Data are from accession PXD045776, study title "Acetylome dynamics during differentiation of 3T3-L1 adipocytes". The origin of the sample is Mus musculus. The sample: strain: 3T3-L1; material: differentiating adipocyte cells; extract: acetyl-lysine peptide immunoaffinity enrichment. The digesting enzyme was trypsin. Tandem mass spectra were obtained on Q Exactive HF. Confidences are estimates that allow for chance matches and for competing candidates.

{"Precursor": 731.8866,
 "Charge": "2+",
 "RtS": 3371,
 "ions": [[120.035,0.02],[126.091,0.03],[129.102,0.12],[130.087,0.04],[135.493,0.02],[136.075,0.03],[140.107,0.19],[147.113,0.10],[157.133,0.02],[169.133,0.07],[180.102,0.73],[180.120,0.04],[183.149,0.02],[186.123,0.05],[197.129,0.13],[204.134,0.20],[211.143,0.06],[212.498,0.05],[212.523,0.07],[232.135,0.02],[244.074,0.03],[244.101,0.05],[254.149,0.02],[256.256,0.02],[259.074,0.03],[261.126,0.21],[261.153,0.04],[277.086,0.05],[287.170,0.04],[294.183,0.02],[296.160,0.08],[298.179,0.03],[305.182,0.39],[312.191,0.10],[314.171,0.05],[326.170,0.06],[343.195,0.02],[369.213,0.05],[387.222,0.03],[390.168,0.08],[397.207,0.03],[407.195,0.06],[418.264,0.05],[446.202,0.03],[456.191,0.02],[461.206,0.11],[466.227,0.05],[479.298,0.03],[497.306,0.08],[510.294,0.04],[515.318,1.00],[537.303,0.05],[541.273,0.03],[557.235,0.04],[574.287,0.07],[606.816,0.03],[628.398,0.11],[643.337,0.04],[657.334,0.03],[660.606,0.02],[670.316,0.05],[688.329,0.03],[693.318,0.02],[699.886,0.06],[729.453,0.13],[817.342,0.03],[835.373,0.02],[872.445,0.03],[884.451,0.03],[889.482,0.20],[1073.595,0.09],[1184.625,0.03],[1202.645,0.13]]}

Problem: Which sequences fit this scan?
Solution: IM[Oxidation]EK[Propionyl]C[Carbamidomethyl]TLPLTGK
Conf.: highly likely, 90%
Next best: none

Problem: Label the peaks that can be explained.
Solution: {"129.102": "y1-H2O", "130.087": "y1-NH3", "147.113": "y1", "183.149": "internal-LP-CO", "186.123": "y2-H2O", "197.129": "b2-CH4SO", "204.134": "y2", "211.143": "internal-LP", "259.074": "internal-M[Oxidation]E-H2O", "261.126": "b2", "277.086": "internal-M[Oxidation]E", "287.170": "y3-H2O", "294.183": "internal-TLP-H2O", "296.160": "internal-EK[Propionyl]-H2O", "305.182": "y3", "312.191": "internal-TLP", "314.171": "internal-EK[Propionyl]", "326.170": "b3-CH4SO", "369.213": "internal-PLTG", "390.168": "b3", "418.264": "y4", "461.206": "internal-M[Oxidation]EK[Propionyl]", "497.306": "y5-H2O", "510.294": "b4-CH4SO", "515.318": "y5", "537.303": "y9++", "574.287": "b4", "628.398": "y6", "699.886": "prec-CH4SO++", "729.453": "y7", "835.373": "b6", "872.445": "y8-NH3", "884.451": "b7-CH4SO", "889.482": "y8", "1073.595": "y9", "1184.625": "y10-H2O", "1202.645": "y10"}